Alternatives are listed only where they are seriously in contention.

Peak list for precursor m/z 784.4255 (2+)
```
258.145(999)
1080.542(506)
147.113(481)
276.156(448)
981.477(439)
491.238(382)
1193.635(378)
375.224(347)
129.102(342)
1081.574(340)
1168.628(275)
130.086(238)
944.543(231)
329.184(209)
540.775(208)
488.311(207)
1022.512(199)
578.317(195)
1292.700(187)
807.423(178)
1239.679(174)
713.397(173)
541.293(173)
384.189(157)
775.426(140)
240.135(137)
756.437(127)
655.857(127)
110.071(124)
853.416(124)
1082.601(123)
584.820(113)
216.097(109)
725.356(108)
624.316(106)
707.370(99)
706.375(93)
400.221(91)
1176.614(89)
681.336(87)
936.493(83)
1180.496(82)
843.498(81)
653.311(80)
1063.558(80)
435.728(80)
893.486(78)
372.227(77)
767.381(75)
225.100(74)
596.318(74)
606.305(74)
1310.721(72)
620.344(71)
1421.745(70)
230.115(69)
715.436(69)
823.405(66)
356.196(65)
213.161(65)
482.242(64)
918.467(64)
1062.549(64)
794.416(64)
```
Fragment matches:
y1+ +K	147.113
y2+ +E	276.156
y3+ +V	375.224
y4+ +L	488.311
y6+ +QV	715.436
y7+ +Q	843.498
y8+ +T	944.543
y10+ +SH	1168.628
y10++	584.820
y11+ +A	1239.679
y11++	620.344
y12+ +A	1310.721
y12++	655.857
b3+ +SGL	258.145
b4+ +A	329.184
b5+ +A	400.221
b7+ +SH	624.316
b8+ +T	725.356
b9+ +Q	853.416
b10+ +Q	981.477
b10++	491.238
b11+ +V	1080.542
b11++	540.775
b12+ +L	1193.635
b13+ +V	1292.700
b14+ +E	1421.745
y1-H2O+	129.102
y1-NH3+	130.086
b3-H2O+	240.135
b7-H2O+	606.305
b10-H2O++	482.242
b11-H2O+	1062.549
b12-NH3+	1176.614
a5+	372.227
a7+	596.318
p-H2O++	775.426
int. VL	213.161
int. SH	225.100
int. TQ	230.115
int. QQV	356.196
imm(H)	110.071
b11-H2O+ isotope	1063.558
Peptide: SGLAASHTQQVLVEK [99%]
Calculated monoisotopic mass: 1566.8366 Da
Precursor mass error: -0.1 ppm
Intensity explained: 75%
Bonds covered: 11 of 14
Observed mass: 1566.836 Da
Order not fixed by the main ion series: S1-L3, S6-H7

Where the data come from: The sample material stems from Triticum aestivum. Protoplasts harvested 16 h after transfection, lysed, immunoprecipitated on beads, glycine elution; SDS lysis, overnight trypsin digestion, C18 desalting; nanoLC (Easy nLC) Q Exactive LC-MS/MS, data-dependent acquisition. Sample conditions: material: protoplasts; genotype: transient expression of TaSGT1-GFP; treatment: bait TaSGT1-GFP; time: 16 h after transfection; extract: immunoprecipitation eluate. Enzyme: trypsin. Precursors were fragmented using HCD.